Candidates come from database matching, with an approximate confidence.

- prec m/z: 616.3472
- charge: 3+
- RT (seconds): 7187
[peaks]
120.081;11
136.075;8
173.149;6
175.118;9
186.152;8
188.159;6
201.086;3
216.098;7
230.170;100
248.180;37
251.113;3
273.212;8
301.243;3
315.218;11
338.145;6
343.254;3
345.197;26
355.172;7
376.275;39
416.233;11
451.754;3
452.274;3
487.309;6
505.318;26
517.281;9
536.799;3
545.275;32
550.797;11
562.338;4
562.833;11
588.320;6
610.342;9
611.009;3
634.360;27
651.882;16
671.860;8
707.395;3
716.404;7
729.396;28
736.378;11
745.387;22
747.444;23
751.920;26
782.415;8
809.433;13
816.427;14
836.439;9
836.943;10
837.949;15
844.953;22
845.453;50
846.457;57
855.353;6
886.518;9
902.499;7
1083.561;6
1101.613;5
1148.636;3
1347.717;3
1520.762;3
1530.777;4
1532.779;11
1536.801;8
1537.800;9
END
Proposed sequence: [+229.1629]-DAEALSQRLEEK[+229.1629]
Reliability: confident, 99%
Formula: C73[13C]8H137N19[15N]2O27
Calculated monoisotopic mass: 1846.0202 Da
Explained intensity: 53%
From protein: Myosin-10 (MYH10, P35580)
Position in protein: 1400-1411
Protein's organism: Homo sapiens
Neutral mass: 1846.020 Da
Peak annotations: {"internal-AE": 201.086, "internal-SQ": 216.098, "whole tag": 230.170, "b1": 345.197, "y1": 376.275, "b2": 416.233, "y5^2+": 452.274, "y2-H2O": 487.309, "y2": 505.318, "a3": 517.281, "b3": 545.275, "b8^2+": 550.797, "precursor-H2O^3+": 610.342, "y3": 634.360, "y9^2+": 651.882, "b10^2+": 671.860, "y10-H2O^2+": 707.395, "y10^2+": 716.404, "b5": 729.396, "b11^2+": 736.378, "y4": 747.444, "y11^2+": 751.920, "b6": 816.427, "y5-NH3": 886.518, "b8-NH3": 1083.561, "y7-NH3": 1101.613}

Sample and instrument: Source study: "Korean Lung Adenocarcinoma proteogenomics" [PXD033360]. The specimen is from Homo sapiens. Sample details: material: lung tissue; clinical group: never-smoker lung adenocarcinoma without EGFR or ALK alteration; extract: tryptic peptides, high-pH reversed-phase fraction, global proteome; fraction: 2. The enzyme used for digestion was trypsin. Instrument: Q Exactive; fragmentation: HCD.